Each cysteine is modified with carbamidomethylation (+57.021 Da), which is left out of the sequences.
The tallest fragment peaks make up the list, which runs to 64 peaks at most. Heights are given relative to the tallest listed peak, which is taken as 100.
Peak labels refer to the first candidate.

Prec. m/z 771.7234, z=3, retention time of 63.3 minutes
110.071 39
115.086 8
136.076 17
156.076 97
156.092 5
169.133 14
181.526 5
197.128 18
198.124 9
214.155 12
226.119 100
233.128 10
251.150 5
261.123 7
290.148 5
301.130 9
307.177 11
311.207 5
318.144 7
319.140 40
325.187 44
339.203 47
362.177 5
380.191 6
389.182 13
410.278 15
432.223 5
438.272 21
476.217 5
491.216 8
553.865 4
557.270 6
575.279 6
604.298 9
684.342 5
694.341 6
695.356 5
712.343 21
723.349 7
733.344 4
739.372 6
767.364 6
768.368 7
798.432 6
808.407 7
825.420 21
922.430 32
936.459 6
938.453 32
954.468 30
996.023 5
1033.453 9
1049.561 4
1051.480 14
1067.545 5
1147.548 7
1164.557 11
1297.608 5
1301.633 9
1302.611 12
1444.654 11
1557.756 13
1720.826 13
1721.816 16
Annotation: y1 at 156.076, y2 at 319.140, y3 at 432.223, y7 at 922.430, y8 at 1051.480, y9 at 1164.557, y16 2+ at 938.453, b2 at 197.128, b3 at 325.187, b4 at 438.272, y2-H2O at 301.130, y8-H2O at 1033.453, b3-H2O at 307.177, a2 at 169.133, a4 at 410.278, int(PQ-CO) at 198.124, int(PQ) at 226.119, int(PY-CO) at 233.128, int(HI) at 251.150, int(PY) at 261.123, int(PYG) at 318.144, int(PQI) at 339.203, int(HIE) at 380.191, int(PYGA) at 389.182, int(PYGAS) at 476.217, int(EPYT) at 491.216, int(PYGASV) at 575.279, int(PYTEL) at 604.298, int(PYTELY) at 767.364, Imm-H at 110.071, Imm-Y at 136.076
Putative peptide: VPQIPYGASVHIEPYTELYH (99%)
Modifications: none
Theoretical neutral mass: 2312.1477 Da
Matched intensity: 70%
Cleavages seen: 9 of 19
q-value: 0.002
Protein match: Nidogen-1 (Nid1, P10493)
Measured neutral mass: 2312.148 Da
Peptide ends: one end was not made by the enzyme

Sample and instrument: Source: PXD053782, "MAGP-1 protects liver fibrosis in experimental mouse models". The sample material stems from Mus musculus. Experimental condition: material: liver extracellular matrix scaffold; genotype: wild type (Mfap2+/+ littermate); treatment: carbon tetrachloride (CCl4) injection; time: 8 weeks of CCl4; extract: decellularized insoluble matrix, in-solution digest. Proteolytic enzyme: trypsin. Note that the data were acquired on LTQ Orbitrap Elite with HCD fragmentation.